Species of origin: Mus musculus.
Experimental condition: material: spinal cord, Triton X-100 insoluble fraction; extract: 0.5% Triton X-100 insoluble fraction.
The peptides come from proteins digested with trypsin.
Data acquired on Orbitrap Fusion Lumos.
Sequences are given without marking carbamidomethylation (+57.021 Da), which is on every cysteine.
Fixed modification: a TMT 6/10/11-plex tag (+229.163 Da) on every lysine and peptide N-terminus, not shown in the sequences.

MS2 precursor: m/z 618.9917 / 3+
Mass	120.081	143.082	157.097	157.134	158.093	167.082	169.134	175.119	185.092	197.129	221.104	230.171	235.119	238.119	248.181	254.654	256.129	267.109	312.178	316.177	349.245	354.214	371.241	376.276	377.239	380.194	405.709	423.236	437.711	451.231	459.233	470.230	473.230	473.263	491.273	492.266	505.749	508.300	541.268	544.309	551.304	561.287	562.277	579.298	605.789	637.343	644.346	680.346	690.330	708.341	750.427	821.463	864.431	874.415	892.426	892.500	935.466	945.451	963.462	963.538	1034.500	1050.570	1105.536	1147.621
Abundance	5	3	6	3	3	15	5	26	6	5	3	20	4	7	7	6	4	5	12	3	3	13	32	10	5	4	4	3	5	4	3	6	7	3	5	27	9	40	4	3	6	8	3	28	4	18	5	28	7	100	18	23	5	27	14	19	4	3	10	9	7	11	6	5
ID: FDSEPSAAALEHPVR (0.99)
Precursor error: +3.1 ppm
Source protein: Protein SON (Son, Q9QX47)
Observed mass: 1853.953 Da
Stretches of unproven order: P13-V14
Labelled peaks: 175.12 y1, 371.24 y3, 508.30 y4, 254.65 y4(2+), 637.34 y5, 750.43 y6, 821.46 y7, 892.50 y8, 963.54 y9, 1050.57 y10, 1147.62 y11, 377.24 b1, 492.27 b2, 579.30 b3, 708.34 b4, 892.43 b6, 963.46 b7, 1034.50 b8, 1105.54 b9, 158.09 y1-NH3, 354.21 y3-NH3, 491.27 y4-NH3, 473.26 y9-H2O(2+), 561.29 b3-H2O, 690.33 b4-H2O, 874.42 b6-H2O, 945.45 b7-H2O, 349.25 a1, 551.30 a3, 680.35 a4, 864.43 a6, 935.47 a7, 143.08 AA internal, 157.10 PS-CO internal, 167.08 PS-H2O internal, 169.13 PV-CO internal, 185.09 PS internal, 197.13 PV internal, 235.12 HP internal, 238.12 PSA-H2O internal, 256.13 PSA internal, 267.11 EH internal, 380.19 LEH internal, 451.23 ALEH internal, 120.08 F immonium, 230.17 cleaved tag